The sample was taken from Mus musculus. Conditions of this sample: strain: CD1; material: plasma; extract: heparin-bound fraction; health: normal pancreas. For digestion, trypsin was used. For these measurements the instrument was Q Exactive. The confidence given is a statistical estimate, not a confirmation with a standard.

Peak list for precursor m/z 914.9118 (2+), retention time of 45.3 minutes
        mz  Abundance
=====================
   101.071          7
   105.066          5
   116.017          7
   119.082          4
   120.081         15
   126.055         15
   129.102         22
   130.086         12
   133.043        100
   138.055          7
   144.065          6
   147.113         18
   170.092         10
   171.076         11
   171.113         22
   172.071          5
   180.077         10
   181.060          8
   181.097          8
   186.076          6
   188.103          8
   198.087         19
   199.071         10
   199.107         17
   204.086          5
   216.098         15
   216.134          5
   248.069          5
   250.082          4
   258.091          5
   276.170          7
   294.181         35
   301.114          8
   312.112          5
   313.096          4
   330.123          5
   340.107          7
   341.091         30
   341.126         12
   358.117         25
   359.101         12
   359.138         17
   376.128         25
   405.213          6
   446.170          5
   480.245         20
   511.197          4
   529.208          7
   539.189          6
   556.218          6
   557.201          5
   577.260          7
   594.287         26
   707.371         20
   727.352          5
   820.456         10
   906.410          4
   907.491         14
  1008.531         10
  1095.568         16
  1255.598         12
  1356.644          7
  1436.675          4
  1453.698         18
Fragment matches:
y1 +K	147.113
y2 +F	294.181
y4 +GE	480.245
y5 +N	594.287
y6 +L	707.371
y7 +L	820.456
y8 +S	907.491
y9 +T	1008.531
y10 +S	1095.568
y11 +C(+57.02)	1255.598
y12 +T	1356.644
y13 +P	1453.698
y13++	727.352
b2 +QS	216.098
b3 +C(+57.02)	376.128
y1-H2O	129.102
y1-NH3	130.086
y2-H2O	276.170
y3-H2O	405.213
y5-NH3	577.260
y13-NH3	1436.675
b2-H2O	198.087
b2-NH3	199.071
b3-H2O	358.117
b3-NH3	359.101
b5-H2O	556.218
b5-NH3	557.201
a1	101.071
a2	188.103
internal PT-CO	171.113
internal NG	172.071
internal PT-H2O	181.097
internal PT	199.107
internal SC(+57.02)	248.069
internal C(+57.02)P	258.091
internal NGE	301.114
internal C(+57.02)PT-H2O	341.126
internal C(+57.02)PT	359.138
internal SC(+57.02)PT	446.170
immonium F	120.081
immonium C(cam)	133.043
Putative peptide: QSC(+57.02)PTC(+57.02)STSLLNGEFK
ID confidence: almost certain, 99%
Formula: C75H121N21O28S2
Theoretical neutral mass: 1827.8131 Da
Precursor error: -2.2 ppm
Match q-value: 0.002
Source protein: Inter-alpha-trypsin inhibitor heavy chain H1 (Itih1, Q61702)
Location: 239-254
Stretches of unproven order: Q1-S2, G13-E14